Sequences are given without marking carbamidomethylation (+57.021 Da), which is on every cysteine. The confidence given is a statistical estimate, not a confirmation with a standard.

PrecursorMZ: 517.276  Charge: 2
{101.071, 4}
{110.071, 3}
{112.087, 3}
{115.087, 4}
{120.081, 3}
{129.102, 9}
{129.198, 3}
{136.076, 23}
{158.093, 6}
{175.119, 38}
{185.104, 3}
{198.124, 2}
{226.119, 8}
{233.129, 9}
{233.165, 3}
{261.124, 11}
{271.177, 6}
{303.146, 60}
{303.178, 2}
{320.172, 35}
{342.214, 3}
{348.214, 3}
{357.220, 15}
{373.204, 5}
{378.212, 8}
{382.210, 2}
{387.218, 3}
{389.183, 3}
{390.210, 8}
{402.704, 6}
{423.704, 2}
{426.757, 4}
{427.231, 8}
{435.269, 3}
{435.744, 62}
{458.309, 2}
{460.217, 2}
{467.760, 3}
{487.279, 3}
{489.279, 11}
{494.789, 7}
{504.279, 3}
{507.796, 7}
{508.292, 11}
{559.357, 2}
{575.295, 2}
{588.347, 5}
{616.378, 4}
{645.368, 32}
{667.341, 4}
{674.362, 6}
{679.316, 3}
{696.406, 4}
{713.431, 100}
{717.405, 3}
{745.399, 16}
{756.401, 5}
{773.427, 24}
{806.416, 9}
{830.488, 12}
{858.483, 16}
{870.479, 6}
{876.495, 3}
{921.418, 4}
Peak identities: 435.744 -> y_8(2+); 175.119 -> y_1; 645.368 -> y_6; 773.427 -> y_7; 136.076 -> imm Y; 489.279 -> y_4; 261.124 -> b_2; 233.129 -> a_2; 427.231 -> y_8-NH3(2+); 390.210 -> y_3; 378.212 -> y_7-H2O(2+); 158.093 -> y_1-NH3; 870.479 -> y_8; 756.401 -> y_7-NH3; 588.347 -> y_5; 101.071 -> imm Q; 387.218 -> y_7(2+); 112.087 -> imm R-NH3; 389.183 -> b_3; 382.210 -> int PQGV; 303.178 -> y_2
Top candidate: YPQGVVSQR
Certainty: near certain
Modified residues: none | Elemental formula: C45H72N14O14 | Theoretical neutral mass: 1032.5352 Da | Cleavages seen: 8 of 8 | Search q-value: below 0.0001 | Precursor neutral mass: 1032.537 Da | Order taken from the database: none
Apparently also in the isolation window: YRPGTVALR (2+), giving 320.172 -> b_2; 458.309 -> y_4; 559.357 -> y_5; 575.295 -> b_5; 616.378 -> y_6; 674.362 -> b_6; 713.431 -> y_7; 745.399 -> b_7; 858.483 -> b_8

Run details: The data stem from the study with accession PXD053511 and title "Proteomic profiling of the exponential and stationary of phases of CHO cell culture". Organism: Cricetulus griseus. Sample conditions: strain: CHO-K1GS (non-antibody producing); material: cell pellet; medium: CD FortiCHO with 4 mM L-glutamine; treatment: cycloheximide before harvest; dose: 100 µg/ml for 5 min; time: 96 h (exponential phase). Proteolytic enzyme: trypsin. Fragment spectra were generated by HCD and measured on Orbitrap Eclipse.